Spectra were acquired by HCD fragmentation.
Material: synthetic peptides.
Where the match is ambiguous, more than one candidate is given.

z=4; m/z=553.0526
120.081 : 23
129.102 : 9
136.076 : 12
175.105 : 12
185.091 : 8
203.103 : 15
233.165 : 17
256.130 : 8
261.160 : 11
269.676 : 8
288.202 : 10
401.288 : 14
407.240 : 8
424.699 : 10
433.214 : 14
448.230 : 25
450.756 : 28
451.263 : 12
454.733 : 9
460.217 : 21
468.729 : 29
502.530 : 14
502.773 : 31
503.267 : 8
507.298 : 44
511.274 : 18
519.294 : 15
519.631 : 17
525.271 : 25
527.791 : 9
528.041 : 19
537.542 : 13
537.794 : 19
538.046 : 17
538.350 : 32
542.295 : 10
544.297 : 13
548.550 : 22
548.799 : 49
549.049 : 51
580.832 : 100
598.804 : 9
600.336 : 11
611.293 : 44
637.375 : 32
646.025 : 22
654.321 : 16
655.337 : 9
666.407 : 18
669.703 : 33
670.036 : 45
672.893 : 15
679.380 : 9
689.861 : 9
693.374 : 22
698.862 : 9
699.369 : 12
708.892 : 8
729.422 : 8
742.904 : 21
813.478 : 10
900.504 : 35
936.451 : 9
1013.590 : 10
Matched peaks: Imm-F = 120.081; a(2) = 175.105; b(2)-H2O = 185.091; b(2) = 203.103; b(3)-H2O = 256.130; y(4)-NH3 2+ = 261.160; y(4) 2+ = 269.676; y(2) = 288.202; y(3) = 401.288; y(6) 2+ = 407.240; b(8)-NH3 2+ = 424.699; b(8) 2+ = 433.214; y(7) 2+ = 450.756; b(9)-NH3 2+ = 460.217; b(9) 2+ = 468.729; y(17) 4+ = 502.530; y(8) 2+ = 507.298; y(13) 3+ = 519.294; y(13) 3+ isotope = 519.631; b(10) 2+ = 525.271; y(18) 4+ = 527.791; y(18) 4+ isotope = 528.041; y(4) = 538.350; precursor-H2O 4+ = 548.550; precursor-NH3 4+ = 548.799; precursor-NH3 4+ isotope = 549.049; y(9) 2+ = 580.832; b(11) 2+ = 598.804; y(15) 3+ = 600.336; y(10) 2+ = 637.375; y(16) 3+ = 646.025; b(6) = 654.321; y(5) = 666.407; y(17) 3+ = 669.703; y(17) 3+ isotope = 670.036; y(11) 2+ = 672.893; b(13)-H2O 2+ = 689.861; b(13) 2+ = 698.862; b(13) 2+ isotope = 699.369; y(6) = 813.478; y(7) = 900.504; b(9) = 936.451; y(8) = 1013.590
Candidate: TTAHKDPNAIFLSFQHLLR (confidence 0.99)
Modified residues: none
Theoretical neutral mass: 2208.1804 Da
Share of listed intensity explained: 73%
Bond coverage: 15 of 18
Measured neutral mass: 2208.181 Da
Order not fixed by the main ion series: K5-D6, P7-N8, L18-R19